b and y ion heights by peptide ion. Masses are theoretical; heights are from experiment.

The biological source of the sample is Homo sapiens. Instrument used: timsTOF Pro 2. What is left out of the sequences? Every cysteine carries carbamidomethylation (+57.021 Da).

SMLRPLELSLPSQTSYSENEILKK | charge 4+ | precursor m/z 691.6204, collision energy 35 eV
m/z 275.208; abundance 771; label y2
m/z 388.292; abundance 133; label y3
m/z 470.768; abundance 333; label b8++
m/z 488.265; abundance 209; label b4
m/z 514.284; abundance 447; label b9++
m/z 630.419; abundance 190; label y5
m/z 656.343; abundance 428; label y11++
m/z 698.402; abundance 409; label b6
m/z 744.461; abundance 200; label y6
m/z 763.888; abundance 466; label y13++
m/z 812.415; abundance 485; label y14++
m/z 827.444; abundance 799; label b7
m/z 868.957; abundance 238; label y15++
m/z 873.504; abundance 495; label y7
m/z 912.473; abundance 114; label y16++
m/z 940.528; abundance 266; label b8
m/z 960.536; abundance 95; label y8
m/z 1027.560; abundance 561; label b9
m/z 1123.599; abundance 314; label y9
m/z 1140.645; abundance 999; label b10
m/z 1210.631; abundance 561; label y10
m/z 1245.133; abundance 447; label b22++
m/z 1311.679; abundance 209; label y11
m/z 1526.770; abundance 95; label y13

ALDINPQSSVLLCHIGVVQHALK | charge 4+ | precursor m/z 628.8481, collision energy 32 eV
m/z 527.282; abundance 999; label b5
m/z 687.887; abundance 187; label y12++
m/z 851.510; abundance 156; label y8
m/z 880.996; abundance 390; label y16++
m/z 964.594; abundance 172; label y9

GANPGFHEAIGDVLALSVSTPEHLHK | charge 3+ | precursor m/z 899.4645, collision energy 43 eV
m/z 497.741; abundance 409; label b10++
m/z 689.841; abundance 166; label b14++
m/z 760.410; abundance 409; label y6
m/z 948.490; abundance 999; label y8
m/z 1047.558; abundance 681; label y9
m/z 1134.590; abundance 818; label y10
m/z 1318.711; abundance 333; label y12
m/z 1378.675; abundance 348; label b14

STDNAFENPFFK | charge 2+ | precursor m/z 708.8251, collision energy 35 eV
m/z 294.181; abundance 104; label y2
m/z 304.114; abundance 305; label b3
m/z 418.157; abundance 185; label b4
m/z 441.250; abundance 39; label y3
m/z 489.194; abundance 221; label b5
m/z 538.302; abundance 999; label y4
m/z 636.262; abundance 208; label b6
m/z 652.345; abundance 253; label y5
m/z 781.388; abundance 460; label y6
m/z 879.348; abundance 84; label b8
m/z 928.456; abundance 496; label y7
m/z 999.493; abundance 470; label y8
m/z 1113.536; abundance 204; label y9
m/z 1228.563; abundance 136; label y10

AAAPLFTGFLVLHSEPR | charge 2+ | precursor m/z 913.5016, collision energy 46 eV
m/z 272.172; abundance 820; label y2
m/z 311.171; abundance 164; label b4
m/z 401.214; abundance 418; label y3
m/z 424.255; abundance 462; label b5
m/z 488.246; abundance 999; label y4
m/z 571.324; abundance 358; label b6
m/z 625.305; abundance 626; label y5
m/z 672.372; abundance 149; label b7
m/z 729.393; abundance 537; label b8
m/z 738.389; abundance 745; label y6
m/z 837.458; abundance 149; label y7
m/z 876.461; abundance 388; label b9
m/z 950.542; abundance 492; label y8
m/z 1097.610; abundance 388; label y9
m/z 1154.632; abundance 671; label y10
m/z 1255.679; abundance 328; label y11
m/z 1402.748; abundance 343; label y12
m/z 1515.832; abundance 343; label y13

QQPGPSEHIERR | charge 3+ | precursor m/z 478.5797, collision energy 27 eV
m/z 331.220; abundance 275; label y2
m/z 355.706; abundance 122; label y5++
m/z 420.228; abundance 240; label y6++
m/z 463.744; abundance 322; label y7++
m/z 512.270; abundance 110; label y8++
m/z 540.781; abundance 362; label y9++
m/z 573.347; abundance 39; label y4
m/z 589.307; abundance 999; label y10++
m/z 595.283; abundance 271; label b6
m/z 630.310; abundance 126; label b11++
m/z 653.337; abundance 228; label y11++
m/z 710.406; abundance 150; label y5
m/z 926.480; abundance 39; label y7
m/z 1023.533; abundance 193; label y8

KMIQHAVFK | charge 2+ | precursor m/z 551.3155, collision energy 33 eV
m/z 294.181; abundance 886; label y2
m/z 373.227; abundance 999; label b3
m/z 464.287; abundance 322; label y4
m/z 601.346; abundance 902; label y5
m/z 638.344; abundance 403; label b5
m/z 729.404; abundance 580; label y6
m/z 808.450; abundance 161; label b7
m/z 842.488; abundance 226; label y7
m/z 973.529; abundance 806; label y8

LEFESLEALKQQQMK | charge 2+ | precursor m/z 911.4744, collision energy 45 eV
m/z 278.153; abundance 623; label y2
m/z 390.202; abundance 540; label b3
m/z 406.212; abundance 317; label y3
m/z 519.245; abundance 917; label b4
m/z 534.270; abundance 294; label y4
m/z 606.277; abundance 705; label b5
m/z 662.329; abundance 964; label y5
m/z 790.424; abundance 999; label y6
m/z 848.404; abundance 270; label b7
m/z 903.508; abundance 118; label y7
m/z 919.441; abundance 505; label b8
m/z 974.545; abundance 599; label y8
m/z 1032.525; abundance 294; label b9
m/z 1103.588; abundance 928; label y9
m/z 1160.620; abundance 787; label b10
m/z 1216.672; abundance 282; label y10
m/z 1303.704; abundance 646; label y11
m/z 1416.737; abundance 623; label b12
m/z 1432.746; abundance 129; label y12

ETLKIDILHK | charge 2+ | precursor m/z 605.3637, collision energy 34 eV
m/z 284.172; abundance 999; label y2
m/z 397.256; abundance 189; label y3
m/z 472.277; abundance 189; label b4
m/z 510.340; abundance 867; label y4
m/z 585.361; abundance 980; label b5
m/z 625.367; abundance 207; label y5
m/z 700.388; abundance 471; label b6
m/z 738.451; abundance 245; label y6
m/z 813.472; abundance 207; label b7
m/z 866.546; abundance 528; label y7
m/z 926.556; abundance 471; label b8
m/z 1063.615; abundance 698; label b9

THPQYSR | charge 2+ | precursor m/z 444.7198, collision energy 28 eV
m/z 175.119; abundance 79; label y1
m/z 239.114; abundance 131; label b2
m/z 425.214; abundance 196; label y3
m/z 553.273; abundance 234; label y4
m/z 650.326; abundance 999; label y5

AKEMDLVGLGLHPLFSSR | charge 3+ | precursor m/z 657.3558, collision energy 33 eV
m/z 200.139; abundance 560; label b2
m/z 329.182; abundance 198; label b3
m/z 349.183; abundance 258; label y3
m/z 460.222; abundance 379; label b4
m/z 479.257; abundance 405; label b9++
m/z 496.251; abundance 172; label y4
m/z 507.280; abundance 370; label y9++
m/z 575.249; abundance 474; label b5
m/z 592.333; abundance 698; label y11++
m/z 632.840; abundance 586; label b12++
m/z 688.333; abundance 267; label b6
m/z 706.388; abundance 491; label y6
m/z 787.402; abundance 233; label b7
m/z 811.442; abundance 370; label b15++
m/z 843.447; abundance 258; label y7
m/z 885.964; abundance 344; label y16++
m/z 957.507; abundance 190; label b9
m/z 1013.553; abundance 172; label y9
m/z 1014.529; abundance 999; label b10
m/z 1183.658; abundance 86; label y11
m/z 1264.672; abundance 95; label b12
m/z 1282.727; abundance 388; label y12